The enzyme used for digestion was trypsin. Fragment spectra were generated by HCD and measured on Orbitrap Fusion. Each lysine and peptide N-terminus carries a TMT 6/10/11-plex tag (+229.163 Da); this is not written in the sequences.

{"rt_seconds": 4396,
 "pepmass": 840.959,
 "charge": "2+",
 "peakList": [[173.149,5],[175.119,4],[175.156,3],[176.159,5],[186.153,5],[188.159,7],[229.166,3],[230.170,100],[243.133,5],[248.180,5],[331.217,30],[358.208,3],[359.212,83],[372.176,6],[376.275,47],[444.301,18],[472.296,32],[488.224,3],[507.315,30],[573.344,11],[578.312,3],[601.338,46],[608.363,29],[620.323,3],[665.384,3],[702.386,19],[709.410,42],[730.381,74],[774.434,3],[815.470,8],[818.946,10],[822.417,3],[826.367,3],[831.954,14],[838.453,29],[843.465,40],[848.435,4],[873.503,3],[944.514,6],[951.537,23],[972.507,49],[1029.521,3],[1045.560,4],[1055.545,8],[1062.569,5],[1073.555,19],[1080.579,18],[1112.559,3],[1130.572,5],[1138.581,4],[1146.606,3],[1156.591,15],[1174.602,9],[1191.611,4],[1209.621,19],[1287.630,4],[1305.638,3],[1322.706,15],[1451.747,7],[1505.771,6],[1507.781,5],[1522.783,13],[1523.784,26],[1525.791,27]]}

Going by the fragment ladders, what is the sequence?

Precursor neutral mass is 1679.903 Da (m/z 840.959, charge state 2+).

y ladder as read from the C-terminus, with water plus a proton (19.018) as the base:
y1 376.275: +357.257 = K(+229.16)
y2 507.315: +131.040 = M
y3 608.363: +101.048 = T
y4 709.410: +101.047 = T
y5 838.453: +129.043 = E
y6 951.537: +113.084 = L/I
y7 1080.579: +129.042 = E
y8 1209.621: +129.042 = E
y9 1322.706: +113.085 = L/I
Final y -> MH+: 358.20 = E with the terminal +229.16

The b ladder begins at 1.007 (a proton) and is read from the N-terminus:
b1 359.212: +358.205 = E with the terminal +229.16
b2 472.296: +113.084 = L/I
b3 601.338: +129.042 = E
b4 730.381: +129.043 = E
b5 843.465: +113.084 = L/I
b6 972.507: +129.042 = E
b7 1073.555: +101.048 = T
b8 1174.602: +101.047 = T
b9 1305.638: +131.036 = M
From the last b ion to the whole peptide (MH+ - H2O): 357.26 = K(+229.16)

Peptide: EIEELETTMK | calculated mass: 1679.906 Da. The steps do not tell L from I, so the letters chosen there are not shown by the ladders.

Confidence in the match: 99%
Matched peaks: 230.17 intact tag | 243.13 internal IE | 331.22 a1 | 359.21 b1 | 372.18 internal IEE | 376.28 y1 | 444.30 a2 | 472.30 b2 | 507.32 y2 | 573.34 a3 | 601.34 b3 | 608.36 y3 | 702.39 a4 | 709.41 y4 | 730.38 b4 | 815.47 a5 | 831.95 prec-H2O++ | 838.45 y5 | 843.47 b5 | 944.51 a6 | 951.54 y6 | 972.51 b6 | 1045.56 a7 | 1055.55 b7-H2O | 1062.57 y7-H2O | 1073.56 b7 | 1080.58 y7 | 1146.61 a8 | 1156.59 b8-H2O | 1174.60 b8 | 1191.61 y8-H2O | 1209.62 y8 | 1287.63 b9-H2O | 1305.64 b9 | 1322.71 y9